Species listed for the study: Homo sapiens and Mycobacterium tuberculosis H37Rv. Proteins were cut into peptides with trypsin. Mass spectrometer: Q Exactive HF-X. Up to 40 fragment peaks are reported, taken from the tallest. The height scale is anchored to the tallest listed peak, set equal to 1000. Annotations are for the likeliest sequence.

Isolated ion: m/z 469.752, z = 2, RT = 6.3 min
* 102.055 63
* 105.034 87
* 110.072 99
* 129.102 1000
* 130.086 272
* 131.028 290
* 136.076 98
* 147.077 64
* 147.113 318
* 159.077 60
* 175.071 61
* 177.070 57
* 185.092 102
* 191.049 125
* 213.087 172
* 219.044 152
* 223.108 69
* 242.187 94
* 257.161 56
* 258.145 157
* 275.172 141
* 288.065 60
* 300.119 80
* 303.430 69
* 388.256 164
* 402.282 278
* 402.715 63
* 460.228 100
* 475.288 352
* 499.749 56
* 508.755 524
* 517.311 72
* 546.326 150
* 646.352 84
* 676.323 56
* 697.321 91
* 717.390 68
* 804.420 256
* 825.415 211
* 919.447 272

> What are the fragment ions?
y(1) +K 147.113 | y(2) +Q 275.172 | y(3) +L 388.256 | y(4) +S 475.288 | y(5) +A 546.326 | y(6) +C(triox) 697.321 | y(7) +K 825.415 | b(2) +LK 242.187 | y(1)-H2O 129.102 | y(1)-NH3 130.086 | y(2)-H2O 257.161 | y(2)-NH3 258.145

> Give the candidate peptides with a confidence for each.
1) LKC(triox)ASLQK (90%)